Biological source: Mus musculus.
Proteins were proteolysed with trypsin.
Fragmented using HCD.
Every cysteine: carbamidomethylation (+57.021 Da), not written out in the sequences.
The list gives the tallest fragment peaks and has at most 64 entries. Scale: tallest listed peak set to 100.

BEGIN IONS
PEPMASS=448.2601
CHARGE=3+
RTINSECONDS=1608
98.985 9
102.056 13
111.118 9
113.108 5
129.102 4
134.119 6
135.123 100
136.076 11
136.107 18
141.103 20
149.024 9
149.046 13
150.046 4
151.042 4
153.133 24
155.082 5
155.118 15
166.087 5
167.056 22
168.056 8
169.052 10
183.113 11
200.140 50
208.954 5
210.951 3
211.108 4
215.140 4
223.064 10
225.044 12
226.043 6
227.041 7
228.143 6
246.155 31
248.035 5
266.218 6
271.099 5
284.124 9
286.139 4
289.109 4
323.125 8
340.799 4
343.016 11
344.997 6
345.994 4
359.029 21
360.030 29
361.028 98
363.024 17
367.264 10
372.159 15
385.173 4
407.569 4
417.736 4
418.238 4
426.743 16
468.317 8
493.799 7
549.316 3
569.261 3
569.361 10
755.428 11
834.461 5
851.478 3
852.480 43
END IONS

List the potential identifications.
NIEK(+6.02)PGETTTLK(+6.02), near certain, 99%

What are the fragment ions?
135.123 y(1)-H2O, 200.140 a(2), 852.480 y(8), 153.133 y(1), 136.107 y(1)-NH3, 426.743 y(8)++, 102.056 imm E, 755.428 y(7), 367.264 y(3), 569.361 y(5), 284.124 PGE internal, 468.317 y(4), 493.799 y(9)++, 266.218 y(2), 834.461 y(8)-H2O, 418.238 EK(+6.02)PG internal, 417.736 y(8)-H2O++, 211.108 b(2)-NH3, 385.173 PGET internal, 549.316 y(10)-H2O++

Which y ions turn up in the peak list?
y1, y2, y3, y4, y5, y7, y8 and y9.

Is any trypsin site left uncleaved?
No, none.

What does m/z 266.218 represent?
The signal at m/z 266.218 corresponds to y(2), namely the last 2 residues (LK), charge 1+.

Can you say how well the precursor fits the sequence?
Error in ppm: +3.1 (calculated m/z 448.2587).